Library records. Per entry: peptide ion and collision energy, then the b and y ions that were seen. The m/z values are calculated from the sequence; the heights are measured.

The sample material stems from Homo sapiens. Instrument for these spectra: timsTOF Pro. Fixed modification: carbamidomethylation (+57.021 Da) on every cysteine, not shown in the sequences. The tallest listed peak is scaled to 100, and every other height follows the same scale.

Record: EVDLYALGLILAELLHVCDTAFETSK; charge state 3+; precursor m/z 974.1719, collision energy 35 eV
229.118/38.60 b2
234.145/17.47 y2
335.193/88.18 y3
344.145/44.51 b3
457.229/82.52 b4
464.235/30.71 y4
579.261/31.27 y10++
611.304/6.48 y5
620.293/17.47 b5
647.790/73.54 y11++
691.330/35.21 b6
704.332/30.15 y12++
760.874/35.77 y13++
783.388/11.83 y7
804.414/100.00 b7
825.396/12.40 y14++
860.914/27.61 y15++
861.435/16.91 b8
898.415/22.81 y8
917.456/12.67 y16++
973.998/54.10 y17++
974.519/63.67 b9
1030.540/33.23 y18++
1058.446/24.23 y9
1059.051/39.16 y19++
1069.564/22.81 b19++
1087.603/20.57 b10
1115.593/34.64 y20++
1151.112/15.49 y21++
1157.514/24.79 y10
1200.688/14.37 b11
1232.643/47.05 y22++
1271.725/10.99 b12
1289.185/23.94 y23++
1294.573/9.30 y11
1346.699/24.23 y24++

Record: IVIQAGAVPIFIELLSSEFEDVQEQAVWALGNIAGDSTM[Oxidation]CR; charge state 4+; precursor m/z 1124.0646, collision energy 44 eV
583.233/63.10 y4
752.466/100.00 b8
842.313/73.75 y7
913.350/65.99 y8
1111.520/99.04 y20++
1310.583/86.40 y12

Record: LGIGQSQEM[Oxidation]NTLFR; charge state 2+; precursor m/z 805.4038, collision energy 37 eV
322.187/68.07 y2
435.271/19.32 y3
536.319/79.00 y4
650.362/42.02 y5
684.367/69.73 b7
797.397/100.00 y6
813.410/26.88 b8
926.440/30.25 y7
1141.531/60.50 y9
1326.611/29.42 y11

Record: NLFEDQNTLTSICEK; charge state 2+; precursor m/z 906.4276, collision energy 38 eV
228.134/56.05 b2
276.155/23.54 y2
375.203/100.00 b3
436.186/64.31 y3
504.245/36.47 b4
549.270/46.46 y4
619.272/50.39 b5
636.302/76.27 y5
737.350/96.88 y6
747.331/33.72 b6
850.434/41.58 y7
861.374/41.38 b7
951.482/41.58 y8
962.421/16.27 b8
1065.525/31.57 y9
1075.505/14.12 b9
1176.553/19.21 b10
1193.583/32.15 y10
1263.585/11.37 b11
1308.610/40.99 y11
1376.669/1.96 b12
1437.653/18.63 y12
1536.700/6.27 b13
1584.721/15.49 y13

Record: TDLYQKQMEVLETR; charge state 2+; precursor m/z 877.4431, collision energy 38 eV
330.166/100.00 b3
405.209/96.63 y3
518.293/83.20 y4
621.288/79.00 b5
877.441/75.63 b7
877.445/56.30 y7
1005.503/37.82 y8

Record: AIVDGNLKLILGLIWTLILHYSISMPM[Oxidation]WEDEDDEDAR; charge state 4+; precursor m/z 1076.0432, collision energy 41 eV
547.199/66.21 y9++
604.374/100.00 b12++
640.239/48.97 y10++
660.916/53.81 b13++
683.372/51.03 b7
720.279/58.64 y6
762.283/77.93 y12++
827.803/66.89 y13++
861.022/67.58 b16++
871.319/24.13 y14++
924.551/39.31 b9
927.861/62.74 y15++
974.106/6.21 b18++
1037.635/78.61 b10
1093.392/34.47 y9
1280.767/40.70 b23++

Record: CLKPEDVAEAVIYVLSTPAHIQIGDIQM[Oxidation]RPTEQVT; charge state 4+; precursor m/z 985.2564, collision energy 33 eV
219.134/100.00 y2
553.269/56.15 y9++
606.800/61.43 b11++
663.342/36.84 b12++
743.339/37.43 b6
794.408/59.08 b14++
830.437/28.08 y7
850.950/77.20 b15++
894.466/53.81 b16++
944.990/56.74 b17++
977.472/33.91 y8
1076.047/53.81 y19++
1105.531/11.11 y9
1113.525/42.70 b10
1176.105/54.39 y21++

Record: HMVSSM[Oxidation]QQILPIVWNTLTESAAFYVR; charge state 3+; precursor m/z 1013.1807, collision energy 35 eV
274.187/80.57 y2
409.170/61.13 b7++
437.251/100.00 y3
529.742/61.82 b9++
584.319/58.35 y4
691.352/40.97 b12++
740.886/45.14 b13++
817.333/26.39 b7
942.468/83.35 y8
1043.516/74.32 y9
1171.560/20.14 b10

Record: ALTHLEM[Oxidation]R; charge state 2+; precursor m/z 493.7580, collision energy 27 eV
451.197/51.37 y3
564.281/89.21 y4
665.362/58.54 b6
701.340/90.97 y5
802.388/61.28 y6
915.472/100.00 y7

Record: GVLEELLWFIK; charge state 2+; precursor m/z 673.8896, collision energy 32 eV
407.265/66.99 y3
528.266/91.50 b5
593.345/84.91 y4
641.350/100.00 b6
706.429/100.00 y5
819.513/52.83 y6
940.514/34.91 b8
948.555/40.58 y7
1077.598/87.74 y8
1190.682/24.52 y9

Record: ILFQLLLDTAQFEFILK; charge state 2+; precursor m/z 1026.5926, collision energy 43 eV
373.281/60.64 y3
374.244/67.24 b3
502.302/100.00 b4
520.349/65.58 y4
615.386/45.90 b5
728.471/40.16 b6
796.460/50.83 y6
841.555/71.29 b7
924.519/58.20 y7
995.556/14.76 y8
1096.604/90.19 y9
1211.631/27.05 y10
1324.715/36.89 y11